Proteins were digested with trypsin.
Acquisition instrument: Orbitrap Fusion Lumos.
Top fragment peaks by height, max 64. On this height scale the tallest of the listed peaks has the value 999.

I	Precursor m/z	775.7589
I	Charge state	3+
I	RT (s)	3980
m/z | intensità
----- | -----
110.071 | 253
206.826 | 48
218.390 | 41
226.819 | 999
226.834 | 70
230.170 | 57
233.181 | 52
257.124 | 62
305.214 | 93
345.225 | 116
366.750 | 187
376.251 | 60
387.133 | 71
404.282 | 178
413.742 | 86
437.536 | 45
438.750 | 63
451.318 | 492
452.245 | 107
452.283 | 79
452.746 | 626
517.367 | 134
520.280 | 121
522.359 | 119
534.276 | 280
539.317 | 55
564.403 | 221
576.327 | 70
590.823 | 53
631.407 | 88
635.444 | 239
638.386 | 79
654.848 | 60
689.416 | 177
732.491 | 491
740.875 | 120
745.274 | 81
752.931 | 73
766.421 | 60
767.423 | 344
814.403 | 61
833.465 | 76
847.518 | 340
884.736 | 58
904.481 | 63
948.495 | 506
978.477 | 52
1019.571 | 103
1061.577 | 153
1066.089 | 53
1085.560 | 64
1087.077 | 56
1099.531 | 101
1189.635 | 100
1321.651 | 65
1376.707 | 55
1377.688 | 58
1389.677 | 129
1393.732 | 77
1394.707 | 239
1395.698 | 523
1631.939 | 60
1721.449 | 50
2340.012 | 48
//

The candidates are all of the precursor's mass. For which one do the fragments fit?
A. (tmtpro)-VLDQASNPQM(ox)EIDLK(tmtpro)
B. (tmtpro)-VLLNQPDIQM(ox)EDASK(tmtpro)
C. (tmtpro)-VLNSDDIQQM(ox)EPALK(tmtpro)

Final answer: C, (tmtpro)-VLNSDDIQQM(ox)EPALK(tmtpro). Match counts for b and y ions: 4 for A, 3 for B and 12 for C.

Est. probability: 99%
Assigned peaks: whole tag = 305.214 | y4(2+) = 366.750 | b1 = 404.282 | y1 = 451.318 | b2 = 517.367 | y2 = 564.403 | b3 = 631.407 | y3 = 635.444 | y4 = 732.491 | b5 = 833.465 | b6 = 948.495 | b7 = 1061.577 | b8 = 1189.635
Probable co-eluting peptide: (tmtpro)-AYVEHYIQGDPDLAK(tmtpro)/3 at m/z 776.42, with y2 = 522.359 | b2 = 539.317 | b3 = 638.386 | b4 = 767.423 | y5 = 847.518 | b5 = 904.481 | y7 = 1019.571